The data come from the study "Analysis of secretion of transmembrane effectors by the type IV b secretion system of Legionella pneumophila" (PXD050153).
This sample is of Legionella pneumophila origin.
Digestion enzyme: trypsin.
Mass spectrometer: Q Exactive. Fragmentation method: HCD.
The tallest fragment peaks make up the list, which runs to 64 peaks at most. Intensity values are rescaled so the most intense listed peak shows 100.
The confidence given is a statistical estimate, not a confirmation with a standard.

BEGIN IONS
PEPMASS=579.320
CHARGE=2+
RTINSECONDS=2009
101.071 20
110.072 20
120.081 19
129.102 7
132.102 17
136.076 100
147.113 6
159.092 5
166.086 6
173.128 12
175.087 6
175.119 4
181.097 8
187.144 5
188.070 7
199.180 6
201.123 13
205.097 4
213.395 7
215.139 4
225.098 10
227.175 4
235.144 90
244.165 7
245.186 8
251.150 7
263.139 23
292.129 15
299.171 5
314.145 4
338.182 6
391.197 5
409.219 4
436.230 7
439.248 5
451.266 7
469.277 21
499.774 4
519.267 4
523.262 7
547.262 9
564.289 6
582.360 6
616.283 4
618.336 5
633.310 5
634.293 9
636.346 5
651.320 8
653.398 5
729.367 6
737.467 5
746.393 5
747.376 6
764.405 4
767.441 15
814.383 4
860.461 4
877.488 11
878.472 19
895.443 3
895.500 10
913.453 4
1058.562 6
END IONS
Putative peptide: VYQNALHSIL (confidence 50%); VYQNALHSLL (confidence 50%)
These differ only by I and L, which have the same mass.
Neutral mass: 1156.625 Da
Assigned peaks under the best match:
132.102	y(1)
245.186	y(2)
469.277	y(4)
582.360	y(5)
653.398	y(6)
767.441	y(7)
895.500	y(8)
1058.562	y(9)
263.139	b(2)
391.197	b(3)
913.453	b(8)
227.175	y(2)-H2O
451.266	y(4)-H2O
877.488	y(8)-H2O
878.472	y(8)-NH3
439.248	y(8)-H2O 2+
895.443	b(8)-H2O
235.144	a(2)
173.128	internal SI-CO
201.123	internal SI
225.098	internal HS
251.150	internal LH
292.129	internal YQ
299.171	internal NAL
314.145	internal QNA
338.182	internal LHS
409.219	internal ALHS
436.230	internal NALH
101.071	Q immonium
110.072	H immonium
136.076	Y immonium